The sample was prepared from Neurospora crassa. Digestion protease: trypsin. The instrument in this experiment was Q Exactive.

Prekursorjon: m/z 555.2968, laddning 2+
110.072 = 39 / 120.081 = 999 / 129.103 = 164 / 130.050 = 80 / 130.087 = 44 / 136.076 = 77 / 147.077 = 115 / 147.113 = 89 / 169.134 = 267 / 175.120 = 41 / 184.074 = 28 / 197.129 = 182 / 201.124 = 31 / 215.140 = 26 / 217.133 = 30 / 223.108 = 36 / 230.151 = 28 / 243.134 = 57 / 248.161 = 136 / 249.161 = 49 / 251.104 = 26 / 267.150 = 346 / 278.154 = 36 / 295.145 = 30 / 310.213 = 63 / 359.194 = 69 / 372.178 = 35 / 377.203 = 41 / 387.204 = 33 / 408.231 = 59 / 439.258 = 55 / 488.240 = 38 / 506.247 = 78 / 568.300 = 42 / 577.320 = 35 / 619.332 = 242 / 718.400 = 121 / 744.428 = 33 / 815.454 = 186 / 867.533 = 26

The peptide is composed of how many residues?
Number of residues: 9.

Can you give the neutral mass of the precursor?
Applying (m/z − 1.00728) × 2 yields 1108.579 Da.

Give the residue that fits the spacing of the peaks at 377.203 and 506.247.
The gap comes to 129.044. The residue that fits is glutamate (E), residue mass 129.043.

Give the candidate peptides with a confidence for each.
1) FFPVLEETK (99%)

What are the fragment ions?
imm(F) 120.081
a2+ 267.150
int. PV-CO 169.134
y5+ 619.332
y7+ 815.454
int. PV 197.129
y1-H2O+ 129.103
y2+ 248.161
y6+ 718.400
y1+ 147.113
y4+ 506.247
y3-H2O+ 359.194
int. PVL 310.213
y7++ 408.231
int. LE 243.134
int. PVLE 439.258
y1-NH3+ 130.087
int. PVLEE 568.300
y3+ 377.203
y4-H2O+ 488.240
int. LEE 372.178
b2+ 295.145
y2-H2O+ 230.151
int. LE-CO 215.140

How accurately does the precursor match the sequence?
Referenced to the computed m/z of 555.2975, the error is -1.3 ppm.

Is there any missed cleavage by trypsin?
No, none.

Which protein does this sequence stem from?
Transmembrane protein (NCU03263, Q7SEG5), residues 569 to 577.